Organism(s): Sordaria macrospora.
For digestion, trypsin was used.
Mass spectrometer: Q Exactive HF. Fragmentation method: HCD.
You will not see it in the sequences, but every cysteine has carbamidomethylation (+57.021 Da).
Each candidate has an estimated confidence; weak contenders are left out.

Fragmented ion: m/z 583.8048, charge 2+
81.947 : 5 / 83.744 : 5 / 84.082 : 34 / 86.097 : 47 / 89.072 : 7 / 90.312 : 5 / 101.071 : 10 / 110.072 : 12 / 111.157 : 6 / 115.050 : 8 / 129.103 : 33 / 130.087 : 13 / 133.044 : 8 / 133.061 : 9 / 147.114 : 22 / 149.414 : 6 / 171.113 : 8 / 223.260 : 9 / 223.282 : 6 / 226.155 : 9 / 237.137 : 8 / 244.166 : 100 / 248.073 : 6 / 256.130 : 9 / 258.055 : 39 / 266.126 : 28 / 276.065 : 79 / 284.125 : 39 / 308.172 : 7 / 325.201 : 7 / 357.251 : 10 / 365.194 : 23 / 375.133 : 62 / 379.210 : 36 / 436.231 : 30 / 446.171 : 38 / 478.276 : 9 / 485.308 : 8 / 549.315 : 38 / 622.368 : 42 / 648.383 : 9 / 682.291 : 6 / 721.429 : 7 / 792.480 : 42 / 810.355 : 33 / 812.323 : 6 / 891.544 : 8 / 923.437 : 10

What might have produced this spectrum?
[+27.9949]-SCVAVHQLPK
Confidence in the match: good, 90%

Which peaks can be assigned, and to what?
244.166: y2
276.065: b2
375.133: b3
86.097: Imm-L/I
622.368: y5
792.480: y7
258.055: b2-H2O
446.171: b4
379.210: internal HQL
84.082: Imm-K-NH3
129.103: y1-H2O
810.355: b7
436.231: internal AVHQ
266.126: internal HQ
365.194: internal VHQ
147.114: y1
130.087: y1-NH3
110.072: Imm-H
357.251: y3
101.071: Imm-Q
923.437: b8
478.276: internal VHQL
226.155: y2-H2O
133.044: Imm-C(cam)
891.544: y8
237.137: internal VH
485.308: y4
171.113: internal VA
308.172: internal AVH
721.429: y6
248.073: a2
682.291: b6